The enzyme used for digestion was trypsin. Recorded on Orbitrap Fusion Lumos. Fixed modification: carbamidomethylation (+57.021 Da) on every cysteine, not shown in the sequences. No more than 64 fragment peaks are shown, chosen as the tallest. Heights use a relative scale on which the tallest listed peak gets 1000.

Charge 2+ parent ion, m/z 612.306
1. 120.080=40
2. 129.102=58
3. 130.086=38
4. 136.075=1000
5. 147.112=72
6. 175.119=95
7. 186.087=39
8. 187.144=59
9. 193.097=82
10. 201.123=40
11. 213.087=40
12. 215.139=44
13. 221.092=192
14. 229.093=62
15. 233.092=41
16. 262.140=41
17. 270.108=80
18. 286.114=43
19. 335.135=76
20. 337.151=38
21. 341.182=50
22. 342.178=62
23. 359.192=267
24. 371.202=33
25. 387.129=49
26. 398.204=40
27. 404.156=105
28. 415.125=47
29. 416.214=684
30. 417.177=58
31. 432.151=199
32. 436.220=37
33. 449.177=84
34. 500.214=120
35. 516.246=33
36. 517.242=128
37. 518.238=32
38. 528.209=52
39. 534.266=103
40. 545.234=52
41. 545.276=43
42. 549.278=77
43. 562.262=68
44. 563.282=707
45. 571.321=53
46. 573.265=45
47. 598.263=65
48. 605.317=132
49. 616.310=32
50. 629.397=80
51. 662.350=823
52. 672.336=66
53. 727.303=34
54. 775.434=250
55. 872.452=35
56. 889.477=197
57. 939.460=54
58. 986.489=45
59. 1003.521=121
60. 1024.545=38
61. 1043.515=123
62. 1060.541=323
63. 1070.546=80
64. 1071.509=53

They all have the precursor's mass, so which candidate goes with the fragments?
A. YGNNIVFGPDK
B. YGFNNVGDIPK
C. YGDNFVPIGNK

Option A. b and y ions matched in the spectrum: 14 for A, 4 for B and 4 for C.

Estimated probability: 99%
Annotated peaks:
m/z 120.080: immonium F
m/z 129.102: y1-H2O
m/z 130.086: y1-NH3
m/z 136.075: immonium Y
m/z 147.112: y1
m/z 193.097: a2
m/z 213.087: PD internal
m/z 221.092: b2
m/z 229.093: NN internal
m/z 262.140: y2
m/z 270.108: GPD internal
m/z 286.114: GNN internal
m/z 335.135: b3
m/z 341.182: y3-H2O
m/z 342.178: NNI internal
m/z 359.192: y3
m/z 398.204: y4-H2O
m/z 416.214: y4
m/z 417.177: FGPD internal
m/z 432.151: b4-NH3
m/z 449.177: b4
m/z 534.266: a5
m/z 545.234: b5-NH3
m/z 545.276: y5-H2O
m/z 562.262: b5
m/z 563.282: y5
m/z 662.350: y6
m/z 775.434: y7
m/z 872.452: y8-NH3
m/z 889.477: y8
m/z 986.489: y9-NH3
m/z 1003.521: y9
m/z 1043.515: y10-NH3
m/z 1060.541: y10